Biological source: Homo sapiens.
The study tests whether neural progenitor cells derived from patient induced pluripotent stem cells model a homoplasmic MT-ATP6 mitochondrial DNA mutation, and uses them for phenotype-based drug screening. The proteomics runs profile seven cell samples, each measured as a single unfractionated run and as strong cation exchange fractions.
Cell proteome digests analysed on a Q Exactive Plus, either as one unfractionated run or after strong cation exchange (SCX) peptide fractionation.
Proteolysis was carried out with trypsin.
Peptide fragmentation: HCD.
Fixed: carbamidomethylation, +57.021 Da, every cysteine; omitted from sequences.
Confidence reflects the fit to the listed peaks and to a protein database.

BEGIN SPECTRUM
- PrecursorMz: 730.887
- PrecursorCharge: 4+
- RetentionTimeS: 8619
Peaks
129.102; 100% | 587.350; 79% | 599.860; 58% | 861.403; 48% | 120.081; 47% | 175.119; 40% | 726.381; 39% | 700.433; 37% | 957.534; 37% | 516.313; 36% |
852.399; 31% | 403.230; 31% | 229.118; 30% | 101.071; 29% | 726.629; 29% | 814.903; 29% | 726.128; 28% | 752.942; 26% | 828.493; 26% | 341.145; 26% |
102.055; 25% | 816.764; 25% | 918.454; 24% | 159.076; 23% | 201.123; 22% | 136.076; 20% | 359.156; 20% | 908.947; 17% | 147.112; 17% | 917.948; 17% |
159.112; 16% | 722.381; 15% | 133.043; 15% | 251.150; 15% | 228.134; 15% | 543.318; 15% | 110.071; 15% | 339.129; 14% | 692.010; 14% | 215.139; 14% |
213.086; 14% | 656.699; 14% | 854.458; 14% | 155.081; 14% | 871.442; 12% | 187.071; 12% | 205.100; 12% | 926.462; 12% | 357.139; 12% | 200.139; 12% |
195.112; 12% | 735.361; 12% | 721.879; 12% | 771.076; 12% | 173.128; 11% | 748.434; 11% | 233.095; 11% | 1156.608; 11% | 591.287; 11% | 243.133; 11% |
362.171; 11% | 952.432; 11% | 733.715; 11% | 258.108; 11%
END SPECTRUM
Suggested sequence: ETQLHLDDALRGQEDLKEQLAIVER picked at isotope +1
Confidence in the match: 90%
Not ruled out: none in contention
PTMs: none | Elemental formula: C124H207N37O44 | Cleavages seen: 14 of 24 | Protein: Myosin-8 (MYH8, P13535)
What each peak is:
175.119  y1
403.230  y3
516.313  y4
587.350  y5
700.433  y6
828.493  y7
957.534  y8
543.318  y9²⁺
599.860  y10²⁺
656.699  y17³⁺
771.076  y20³⁺
816.764  y21³⁺
854.458  y22³⁺
359.156  b3
722.381  b6
952.432  b8
861.403  b15²⁺
917.948  b16²⁺
213.086  b2-H2O
341.145  b3-H2O
591.287  b5-H2O
852.399  b15-H2O²⁺
908.947  b16-H2O²⁺
102.055  a1
726.128  precursor-H2O⁴⁺
726.381  precursor-NH3⁴⁺
159.076  internal DA-CO
187.071  internal DA
201.123  internal LD-CO
229.118  internal LD
251.150  internal LH
258.108  internal QE
101.071  Q immonium
110.071  H immonium
726.629  precursor-NH3⁴⁺ M+1
918.454  b16²⁺ M+1